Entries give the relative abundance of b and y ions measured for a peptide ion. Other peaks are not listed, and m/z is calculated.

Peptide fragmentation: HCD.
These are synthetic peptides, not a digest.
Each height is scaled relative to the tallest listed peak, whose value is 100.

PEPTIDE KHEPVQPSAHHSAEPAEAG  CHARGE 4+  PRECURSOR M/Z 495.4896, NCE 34
(147.08 59) y2
(266.16 8) b2
(276.12 1) y3
(296.17 1) b5 2+
(360.20 18) b6 2+
(395.20 13) b3
(408.72 2) b7 2+
(445.89 3) b12 3+
(452.24 2) b8 2+
(469.57 6) b13 3+
(487.76 1) b9 2+
(496.57 2) y15 3+
(512.58 62) b14 3+
(544.93 100) b15 3+
(556.29 2) b10 2+
(568.61 14) b16 3+
(591.32 5) b5
(611.63 7) b17 3+
(624.82 5) b11 2+
(668.33 4) b12 2+
(703.85 9) b13 2+
(719.38 9) b6
(768.37 87) b14 2+
(816.90 3) b15 2+
(852.42 36) b16 2+
(1111.56 2) b10

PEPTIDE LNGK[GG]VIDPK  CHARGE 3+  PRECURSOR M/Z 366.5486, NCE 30
(147.11 17) y1
(228.13 5) b2
(244.17 100) y2
(285.16 2) b3
(359.19 4) y3
(472.28 5) y4
(527.29 2) b4
(571.34 8) y5
(626.36 2) b5

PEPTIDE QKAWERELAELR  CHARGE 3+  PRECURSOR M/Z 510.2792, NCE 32
(175.12 7) y1
(288.20 9) y2
(417.25 4) y3
(443.76 9) y7 2+
(488.28 10) y4
(508.28 20) y8 2+
(601.32 36) y9 2+
(636.84 100) y10 2+
(700.89 7) y11 2+
(730.41 2) y6

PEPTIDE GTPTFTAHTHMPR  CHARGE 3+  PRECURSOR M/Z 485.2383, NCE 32
(159.08 16) b2
(175.12 6) y1
(270.64 6) y4 2+
(272.17 18) y2
(321.16 10) y5 2+
(389.69 12) y6 2+
(403.21 19) y3
(425.21 3) y7 2+
(457.72 14) b9 2+
(475.73 7) y8 2+
(540.27 100) y4
(549.27 4) y9 2+
(599.79 12) y10 2+
(605.29 4) b6
(641.32 32) y5
(648.32 4) y11 2+
(778.38 23) y6
(849.41 6) y7
(950.46 5) y8
(1097.53 2) y9

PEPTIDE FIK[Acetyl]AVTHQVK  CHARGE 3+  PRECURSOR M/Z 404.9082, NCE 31
(147.11 53) y1
(216.14 2) b3 2+
(246.18 17) y2
(256.15 10) y4 2+
(261.16 15) b2
(306.68 18) y5 2+
(374.24 22) y3
(391.73 11) y7 2+
(431.27 28) b3
(476.78 82) y8 2+
(502.30 12) b4
(511.30 43) y4
(533.32 19) y9 2+
(612.35 78) y5
(711.41 70) y6
(782.45 100) y7
(952.56 14) y8

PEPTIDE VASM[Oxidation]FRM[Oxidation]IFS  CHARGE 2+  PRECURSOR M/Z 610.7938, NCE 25
(106.05 5) y1
(171.11 45) b2
(253.12 80) y2
(258.14 9) b3
(354.68 1) b6 2+
(366.20 2) y3
(405.18 4) b4
(428.20 56) b7 2+
(482.22 3) y7 2+
(484.74 100) b8 2+
(513.24 2) y4
(525.74 27) y8 2+
(552.25 10) b5
(558.27 39) b9 2+
(561.26 8) y9 2+
(669.34 10) y5
(708.35 4) b6
(816.41 15) y6
(855.39 17) b7
(963.44 8) y7
(968.47 67) b8
(1050.47 38) y8
(1115.54 4) b9
(1121.51 13) y9

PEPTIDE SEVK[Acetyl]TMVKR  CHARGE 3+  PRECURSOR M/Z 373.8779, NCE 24
(175.12 6) y1
(217.08 24) b2
(303.21 5) y2
(317.69 6) y5 2+
(402.28 7) y3
(402.74 54) y6 2+
(452.28 100) y7 2+
(516.80 10) y8 2+
(533.32 11) y4
(634.37 46) y5
(804.48 7) y6

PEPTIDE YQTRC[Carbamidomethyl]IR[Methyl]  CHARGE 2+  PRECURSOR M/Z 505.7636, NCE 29
(189.13 100) y1
(292.13 62) b2
(302.22 14) y2
(309.68 3) y4 2+
(355.16 3) b5 2+
(360.20 15) y5 2+
(393.18 7) b3
(411.70 2) b6 2+
(424.23 14) y6 2+
(462.25 32) y3
(549.28 18) b4
(709.31 19) b5
(719.40 4) y5
(822.39 58) b6

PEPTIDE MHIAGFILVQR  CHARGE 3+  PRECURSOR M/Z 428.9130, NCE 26
(175.12 12) y1
(201.63 4) y3 2+
(258.17 11) y4 2+
(269.11 11) b2
(303.18 30) y2
(382.19 12) b3
(402.25 81) y3
(453.23 4) b4
(510.25 13) b5
(515.33 100) y4
(628.41 8) y5
(657.32 75) b6
(770.40 29) b7
(883.49 5) b8

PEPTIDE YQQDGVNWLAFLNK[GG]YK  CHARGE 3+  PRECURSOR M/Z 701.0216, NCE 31
(147.11 7) y1
(292.13 27) b2
(310.18 9) y2
(390.22 2) y5 2+
(420.19 5) b3
(463.76 8) y6 2+
(499.28 5) y7 2+
(535.21 4) b4
(552.31 13) y3
(555.82 1) y8 2+
(648.86 2) y9 2+
(666.36 44) y4
(691.30 12) b6
(705.88 1) y10 2+
(779.44 39) y5
(805.35 37) b7
(841.44 1) y13 2+
(896.44 7) b14 2+
(905.47 5) y14 2+
(926.51 59) y6
(991.43 27) b8
(997.55 100) y7
(1104.51 1) b9
(1110.63 21) y8
(1175.55 4) b10
(1296.71 4) y9
(1410.75 4) y10

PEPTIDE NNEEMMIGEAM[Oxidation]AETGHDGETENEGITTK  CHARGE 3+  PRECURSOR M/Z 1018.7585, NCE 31
(147.11 30) y1
(229.09 100) b2
(248.16 26) y2
(349.21 91) y3
(358.14 78) b3
(487.18 70) b4
(519.31 48) y5
(618.22 39) b5
(648.36 17) y6
(762.40 17) y7
(794.86 13) y15 2+
(894.90 22) y17 2+
(1003.93 26) y19 2+
(1068.46 22) y20 2+
(1096.97 61) y21 2+
(1153.51 39) y22 2+
(1178.55 35) y11
(1293.58 30) y12
(1430.64 22) y13
(1487.66 39) y14
(1588.71 35) y15

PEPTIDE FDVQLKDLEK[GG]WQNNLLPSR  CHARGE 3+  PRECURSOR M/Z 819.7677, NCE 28
(175.12 5) y1
(262.15 4) y2
(263.10 17) b2
(359.20 100) y3
(362.17 10) b3
(471.26 3) y8 2+
(472.29 34) y4
(490.23 11) b4
(564.30 5) y9 2+
(585.37 14) y5
(603.31 12) b5
(665.85 5) b10 2+
(685.37 7) y10 2+
(699.41 22) y6
(731.41 2) b6
(749.89 3) y11 2+
(758.89 7) b11 2+
(806.43 2) y12 2+
(813.46 46) y7
(822.92 7) b12 2+
(846.44 7) b7
(863.95 3) y13 2+
(879.94 4) b13 2+
(927.99 14) y14 2+
(936.97 4) b14 2+
(941.52 34) y8
(959.52 10) b8
(984.54 11) y15 2+
(993.51 7) b15 2+
(1048.57 5) y16 2+
(1050.05 9) b16 2+
(1088.56 16) b9
(1098.10 5) y17 2+
(1098.58 5) b17 2+
(1127.60 16) y9
(1155.61 6) y18 2+
(1330.70 8) b10
(1498.78 1) y11
(1516.78 3) b11